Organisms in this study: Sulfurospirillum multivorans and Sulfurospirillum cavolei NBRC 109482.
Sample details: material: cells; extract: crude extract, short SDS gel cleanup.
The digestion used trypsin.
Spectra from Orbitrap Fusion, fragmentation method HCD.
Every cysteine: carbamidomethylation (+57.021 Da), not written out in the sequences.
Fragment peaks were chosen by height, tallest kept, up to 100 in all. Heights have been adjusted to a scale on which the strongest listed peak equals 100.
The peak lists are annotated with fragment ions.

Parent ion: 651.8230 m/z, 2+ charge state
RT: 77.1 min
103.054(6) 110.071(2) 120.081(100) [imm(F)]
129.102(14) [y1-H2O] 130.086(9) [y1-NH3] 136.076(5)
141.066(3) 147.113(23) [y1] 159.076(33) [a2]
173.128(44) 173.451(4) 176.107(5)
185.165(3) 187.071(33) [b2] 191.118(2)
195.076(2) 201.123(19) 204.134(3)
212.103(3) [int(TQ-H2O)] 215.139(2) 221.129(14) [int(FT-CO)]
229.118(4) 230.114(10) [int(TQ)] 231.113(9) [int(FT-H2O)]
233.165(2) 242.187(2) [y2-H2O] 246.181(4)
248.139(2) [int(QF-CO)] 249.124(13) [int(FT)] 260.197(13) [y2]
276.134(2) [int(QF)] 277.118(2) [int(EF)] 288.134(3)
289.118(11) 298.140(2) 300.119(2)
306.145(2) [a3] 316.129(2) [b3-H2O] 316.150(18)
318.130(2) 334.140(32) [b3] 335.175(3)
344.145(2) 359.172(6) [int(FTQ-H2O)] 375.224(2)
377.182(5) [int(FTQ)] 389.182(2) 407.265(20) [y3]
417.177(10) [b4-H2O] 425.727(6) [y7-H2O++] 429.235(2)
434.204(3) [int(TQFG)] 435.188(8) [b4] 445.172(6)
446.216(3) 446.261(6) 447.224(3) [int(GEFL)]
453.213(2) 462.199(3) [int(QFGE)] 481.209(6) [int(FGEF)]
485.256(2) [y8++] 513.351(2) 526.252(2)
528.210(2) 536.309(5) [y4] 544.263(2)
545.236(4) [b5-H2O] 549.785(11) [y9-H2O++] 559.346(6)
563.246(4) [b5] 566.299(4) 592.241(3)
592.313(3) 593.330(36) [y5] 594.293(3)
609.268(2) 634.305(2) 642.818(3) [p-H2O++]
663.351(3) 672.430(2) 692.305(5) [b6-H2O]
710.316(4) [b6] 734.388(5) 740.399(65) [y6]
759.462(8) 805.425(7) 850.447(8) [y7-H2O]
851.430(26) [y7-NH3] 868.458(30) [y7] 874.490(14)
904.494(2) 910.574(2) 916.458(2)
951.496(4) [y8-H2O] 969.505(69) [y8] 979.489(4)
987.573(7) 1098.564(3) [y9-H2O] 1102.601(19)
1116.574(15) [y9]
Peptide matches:
- DAFTQFGEFLK, probability 99%
Calculated mass: 1301.6292 Da
Bonds covered: 9 of 10
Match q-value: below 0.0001
Protein match: Aminopeptidase (SMUL_0376, A0AA86DX65)
Species: Sulfurospirillum multivorans
Measured neutral mass: 1301.631 Da
Residues whose order the peaks leave open: D1-A2
Probably mixed in: SLDLDSIIAEVK [z=2] - 201.123 (b2); 246.181 (y2); 316.150 (b3); 375.224 (y3); 429.235 (b4); 446.261 (y4); 544.263 (b5); 559.346 (y5); 672.430 (y6); 759.462 (y7); 874.490 (y8); 987.573 (y9); 1102.601 (y10)